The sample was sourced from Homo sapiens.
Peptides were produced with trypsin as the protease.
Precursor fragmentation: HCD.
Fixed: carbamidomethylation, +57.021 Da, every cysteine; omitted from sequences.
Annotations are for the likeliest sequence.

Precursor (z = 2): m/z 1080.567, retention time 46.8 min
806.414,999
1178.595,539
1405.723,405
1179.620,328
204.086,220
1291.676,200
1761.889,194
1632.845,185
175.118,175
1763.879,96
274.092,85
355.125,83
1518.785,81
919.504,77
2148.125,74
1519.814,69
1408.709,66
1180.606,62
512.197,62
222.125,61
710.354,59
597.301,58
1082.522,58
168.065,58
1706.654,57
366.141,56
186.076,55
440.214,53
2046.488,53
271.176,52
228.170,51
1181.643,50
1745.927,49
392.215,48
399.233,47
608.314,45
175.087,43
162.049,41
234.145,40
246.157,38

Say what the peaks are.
{"806.414": "y7", "1178.595": "y10", "1405.723": "y12", "1291.676": "y11", "1761.889": "y15", "1632.845": "y14", "175.118": "y1", "919.504": "y8", "271.176": "b2", "399.233": "b3", "608.314": "y5", "246.157": "y2"}

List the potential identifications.
(carb)-VKQENLNLVCIPTSFQAR
ID confidence: 99%

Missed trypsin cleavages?
The peptide has 1, after K2.

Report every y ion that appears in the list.
y1, y2, y5, y7, y8, y10, y11, y12, y14 and y15.

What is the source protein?
Ribose-5-phosphate isomerase (RPIA, P49247), residues 119 to 136.

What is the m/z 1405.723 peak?
What appears at m/z 1405.723 is y12, namely the last 12 residues (NLVCIPTSFQAR), charge 1+.